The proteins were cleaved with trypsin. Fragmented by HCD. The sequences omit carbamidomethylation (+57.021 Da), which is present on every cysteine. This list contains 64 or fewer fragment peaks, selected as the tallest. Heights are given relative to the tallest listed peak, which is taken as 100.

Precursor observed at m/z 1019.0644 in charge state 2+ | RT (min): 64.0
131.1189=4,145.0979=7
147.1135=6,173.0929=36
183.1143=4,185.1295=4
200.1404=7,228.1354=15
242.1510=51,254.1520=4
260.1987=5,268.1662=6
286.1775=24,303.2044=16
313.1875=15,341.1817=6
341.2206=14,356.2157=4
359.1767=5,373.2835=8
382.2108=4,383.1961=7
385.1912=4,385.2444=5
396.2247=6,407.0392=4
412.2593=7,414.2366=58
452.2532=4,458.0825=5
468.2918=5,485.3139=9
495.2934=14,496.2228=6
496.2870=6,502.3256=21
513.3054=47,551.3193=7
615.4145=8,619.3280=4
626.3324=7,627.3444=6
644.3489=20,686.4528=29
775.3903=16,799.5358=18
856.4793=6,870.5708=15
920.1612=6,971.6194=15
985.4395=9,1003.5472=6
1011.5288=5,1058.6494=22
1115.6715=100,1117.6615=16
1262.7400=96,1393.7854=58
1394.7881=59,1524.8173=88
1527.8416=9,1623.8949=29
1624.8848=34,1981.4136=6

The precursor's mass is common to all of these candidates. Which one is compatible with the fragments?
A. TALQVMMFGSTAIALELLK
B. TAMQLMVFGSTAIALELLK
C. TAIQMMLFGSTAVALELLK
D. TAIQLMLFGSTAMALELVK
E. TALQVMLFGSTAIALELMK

Candidate A, TALQVMMFGSTAIALELLK.

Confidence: very high
Matched peaks: 145.0979 (a2) | 147.1135 (y1) | 173.0929 (b2) | 185.1295 (int AL) | 200.1404 (int QV-CO) | 228.1354 (int QV) | 242.1510 (int LQ) | 260.1987 (y2) | 268.1662 (b3-H2O) | 286.1775 (b3) | 313.1875 (int ALQ) | 341.2206 (int LQV) | 359.1767 (int QVM) | 373.2835 (y3) | 396.2247 (b4-H2O) | 412.2593 (int ALQV) | 414.2366 (b4) | 485.3139 (a5) | 495.2934 (b5-H2O) | 502.3256 (y4) | 513.3054 (b5) | 615.4145 (y5) | 626.3324 (b6-H2O) | 644.3489 (b6) | 686.4528 (y6) | 775.3903 (b7) | 799.5358 (y7) | 870.5708 (y8) | 971.6194 (y9) | 1058.6494 (y10) | 1115.6715 (y11) | 1262.7400 (y12) | 1393.7854 (y13) | 1394.7881 (y13 iso1) | 1524.8173 (y14) | 1623.8949 (y15) | 1624.8848 (y15 iso1)